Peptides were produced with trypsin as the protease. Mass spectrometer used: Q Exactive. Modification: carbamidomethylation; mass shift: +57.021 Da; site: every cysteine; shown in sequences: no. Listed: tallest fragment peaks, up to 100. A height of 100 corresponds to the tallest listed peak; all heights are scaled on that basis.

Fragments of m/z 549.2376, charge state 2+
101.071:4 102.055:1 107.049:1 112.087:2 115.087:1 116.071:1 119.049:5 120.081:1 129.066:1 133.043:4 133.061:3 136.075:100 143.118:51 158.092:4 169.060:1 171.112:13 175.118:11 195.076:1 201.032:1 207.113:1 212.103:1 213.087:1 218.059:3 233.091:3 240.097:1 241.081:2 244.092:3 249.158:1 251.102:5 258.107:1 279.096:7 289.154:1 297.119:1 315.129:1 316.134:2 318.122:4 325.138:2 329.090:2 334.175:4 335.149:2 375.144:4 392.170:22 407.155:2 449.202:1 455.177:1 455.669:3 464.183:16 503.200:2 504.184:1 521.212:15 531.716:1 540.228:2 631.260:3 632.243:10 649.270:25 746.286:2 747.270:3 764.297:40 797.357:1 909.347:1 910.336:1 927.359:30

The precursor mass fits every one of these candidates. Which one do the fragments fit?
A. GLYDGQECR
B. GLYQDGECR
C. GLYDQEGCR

Choice C (GLYDQEGCR).

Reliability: 99%
Labelled peaks: 101.071 immonium Q | 102.055 immonium E | 112.087 immonium R-NH3 | 133.043 immonium C(cam) | 136.075 immonium Y | 143.118 a2 | 158.092 y1-NH3 | 171.112 b2 | 175.118 y1 | 218.059 GC internal | 240.097 QE-H2O internal | 244.092 DQ internal | 251.102 YD-CO internal | 258.107 QE internal | 279.096 YD internal | 297.119 QEG-H2O internal | 315.129 QEG internal | 316.134 y5-H2O^2 | 318.122 y2-NH3 | 325.138 y5^2 | 334.175 b3 | 335.149 y2 | 375.144 y3-NH3 | 392.170 y3 | 407.155 YDQ internal | 449.202 b4 | 455.177 y7-H2O^2 | 455.669 y7-NH3^2 | 464.183 y7^2 | 503.200 y4-H2O | 504.184 y4-NH3 | 521.212 y4 | 540.228 p-H2O^2 | 631.260 y5-H2O | 632.243 y5-NH3 | 649.270 y5 | 747.270 y6-NH3 | 764.297 y6 | 909.347 y7-H2O | 910.336 y7-NH3 | 927.359 y7